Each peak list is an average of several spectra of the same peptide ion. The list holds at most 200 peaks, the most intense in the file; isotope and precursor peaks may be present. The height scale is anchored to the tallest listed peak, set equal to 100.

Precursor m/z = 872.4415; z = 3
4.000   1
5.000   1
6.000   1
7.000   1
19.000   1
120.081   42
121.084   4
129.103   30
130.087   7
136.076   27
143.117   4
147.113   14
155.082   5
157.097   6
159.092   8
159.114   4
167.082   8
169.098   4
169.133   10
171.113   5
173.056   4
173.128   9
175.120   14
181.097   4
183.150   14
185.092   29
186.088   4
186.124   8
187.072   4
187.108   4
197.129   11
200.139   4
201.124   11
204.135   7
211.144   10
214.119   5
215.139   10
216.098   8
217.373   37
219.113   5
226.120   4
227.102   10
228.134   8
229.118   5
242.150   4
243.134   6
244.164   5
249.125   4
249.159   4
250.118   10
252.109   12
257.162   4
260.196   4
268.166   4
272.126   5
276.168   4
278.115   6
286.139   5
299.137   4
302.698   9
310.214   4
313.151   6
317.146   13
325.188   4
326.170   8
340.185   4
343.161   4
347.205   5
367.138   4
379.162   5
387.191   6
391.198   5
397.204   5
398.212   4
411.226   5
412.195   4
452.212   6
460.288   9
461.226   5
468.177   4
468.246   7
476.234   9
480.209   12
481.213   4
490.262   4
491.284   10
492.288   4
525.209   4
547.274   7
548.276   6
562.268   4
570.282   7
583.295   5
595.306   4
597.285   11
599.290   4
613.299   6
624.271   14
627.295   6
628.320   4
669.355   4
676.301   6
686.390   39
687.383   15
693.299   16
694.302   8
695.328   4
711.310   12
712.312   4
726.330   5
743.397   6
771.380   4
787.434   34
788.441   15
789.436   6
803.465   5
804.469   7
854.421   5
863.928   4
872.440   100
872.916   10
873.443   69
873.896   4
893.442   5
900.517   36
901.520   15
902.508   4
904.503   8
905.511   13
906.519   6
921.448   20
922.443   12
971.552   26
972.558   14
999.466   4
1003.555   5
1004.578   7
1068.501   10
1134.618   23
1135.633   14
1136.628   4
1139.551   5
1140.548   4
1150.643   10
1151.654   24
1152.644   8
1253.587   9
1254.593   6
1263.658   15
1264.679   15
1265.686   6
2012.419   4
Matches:
1) NHDTGVS(+14.02)PVFAGGVEYAITPEIATR (secure)
PTMs: methylation on S7
Formula: C116H179N31O38
Intensity explained: 44%
From protein: Outer membrane protein A (ompA, P0A910)
Location: 135-159
Residues whose order the peaks leave open: N1-H2, S7-V9, P20-E21
Interpreted peaks:
872.440 → parent+++
120.081 → imm. F
686.390 → y6+
900.517 → y8+
787.434 → y7+
136.076 → imm. Y
971.552 → y9+
1134.618 → y10+
921.448 → b9+
1264.679 → y11+ 13C
1263.658 → y11+
788.441 → y7+ 13C
687.383 → y6+ 13C
901.520 → y8+ 13C
624.271 → b6+
972.558 → y9+ 13C
1135.633 → y10+ 13C
175.120 → y1+
922.443 → b9+ 13C
252.109 → b2+
1068.501 → b10+
1253.587 → b13+
460.288 → y4+
570.282 → b11++
1265.686 → y11+ 13C2
1254.593 → b13+ 13C
789.436 → y7+ 13C2
627.295 → b13++
214.119 → internal GGV
347.205 → y3+
286.139 → internal GVE
1139.551 → b11+
893.442 → a9+
411.226 → internal PEIA
461.226 → b9++
1136.628 → y10+ 13C2
367.138 → b3+
902.508 → y8+ 13C2
186.088 → internal AGG
468.177 → b4+
1140.548 → b11+ 13C
276.168 → y2+
121.084 → imm. F 13C
669.355 → y6-NH3+
343.161 → internal GGVE
525.209 → b5+
340.185 → internal PEI

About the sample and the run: Taxon: Escherichia coli. The method of fragmentation was HCD.